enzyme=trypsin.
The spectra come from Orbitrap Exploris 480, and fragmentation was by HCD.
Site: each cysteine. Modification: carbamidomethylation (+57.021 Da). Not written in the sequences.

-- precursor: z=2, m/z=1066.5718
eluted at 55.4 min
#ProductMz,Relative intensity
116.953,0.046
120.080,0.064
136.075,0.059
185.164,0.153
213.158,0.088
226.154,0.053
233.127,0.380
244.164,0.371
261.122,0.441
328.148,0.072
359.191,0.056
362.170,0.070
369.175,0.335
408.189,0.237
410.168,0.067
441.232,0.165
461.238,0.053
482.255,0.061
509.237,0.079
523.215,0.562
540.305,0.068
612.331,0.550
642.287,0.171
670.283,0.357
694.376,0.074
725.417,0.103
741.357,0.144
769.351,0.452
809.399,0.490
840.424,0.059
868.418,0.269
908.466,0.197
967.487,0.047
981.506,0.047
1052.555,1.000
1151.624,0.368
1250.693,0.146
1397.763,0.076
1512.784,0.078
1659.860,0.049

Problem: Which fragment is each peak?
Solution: 120.080 immonium F; 136.075 immonium Y; 185.164 a2; 213.158 b2; 226.154 y2-18; 233.127 int(PY-28); 244.164 y2; 261.122 int(PY); 328.148 int(PTE); 359.191 y3; 362.170 int(DFV); 369.175 int(PGVD); 408.189 int(PYF); 410.168 int(FDF); 441.232 y4-17; 461.238 int(DFVV); 509.237 int(FDFV); 523.215 int(PYFD); 612.331 y6; 670.283 int(PYFDF); 725.417 y7; 769.351 int(PYFDFV); 981.506 b8; 1052.555 y10; 1151.624 y11; 1250.693 y12; 1397.763 y13; 1512.784 y14; 1659.860 y15

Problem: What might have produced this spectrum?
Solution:
1. VIPYFDFVVPTELPGVDPK [secure, 99%]

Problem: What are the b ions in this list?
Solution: b2 and b8.

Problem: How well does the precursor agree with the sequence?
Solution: Computed m/z 1066.5693, giving +2.3 ppm error.